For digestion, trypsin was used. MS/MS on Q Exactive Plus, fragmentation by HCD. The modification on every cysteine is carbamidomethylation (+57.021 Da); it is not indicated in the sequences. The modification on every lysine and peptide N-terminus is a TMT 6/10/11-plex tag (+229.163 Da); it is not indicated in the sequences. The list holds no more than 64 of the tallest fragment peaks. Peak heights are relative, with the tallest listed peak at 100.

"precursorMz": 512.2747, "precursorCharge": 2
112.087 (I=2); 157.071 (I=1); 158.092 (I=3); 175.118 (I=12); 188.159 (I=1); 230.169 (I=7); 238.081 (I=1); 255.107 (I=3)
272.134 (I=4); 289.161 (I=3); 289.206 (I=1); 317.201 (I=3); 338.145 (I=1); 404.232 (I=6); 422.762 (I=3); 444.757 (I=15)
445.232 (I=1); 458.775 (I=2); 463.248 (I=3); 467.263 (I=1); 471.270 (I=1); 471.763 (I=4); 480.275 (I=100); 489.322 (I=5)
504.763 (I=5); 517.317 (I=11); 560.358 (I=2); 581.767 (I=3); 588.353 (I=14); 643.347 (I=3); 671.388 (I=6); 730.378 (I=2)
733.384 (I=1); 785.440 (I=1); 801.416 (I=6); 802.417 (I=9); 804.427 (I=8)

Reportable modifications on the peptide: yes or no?
Yes, namely oxidation on M5.

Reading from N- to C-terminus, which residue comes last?
Arginine, i.e. R.

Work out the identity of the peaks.
y(1) = 175.118, y(2) = 289.161, b(1) = 317.201, b(2) = 404.232, b(3) = 517.317, b(4) = 588.353, y(1)-NH3 = 158.092, y(2)-NH3 = 272.134, y(6)-CH4SO = 643.347, b(5)-CH4SO = 671.388, a(1) = 289.206, a(3) = 489.322, a(4) = 560.358, prec-CH4SO++ = 480.275, imm R-NH3 = 112.087, intact tag = 230.169

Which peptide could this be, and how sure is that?
1. SSLAM[Oxidation]NR	secure

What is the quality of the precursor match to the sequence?
Error -3.2 ppm vs. calculated m/z 512.2764.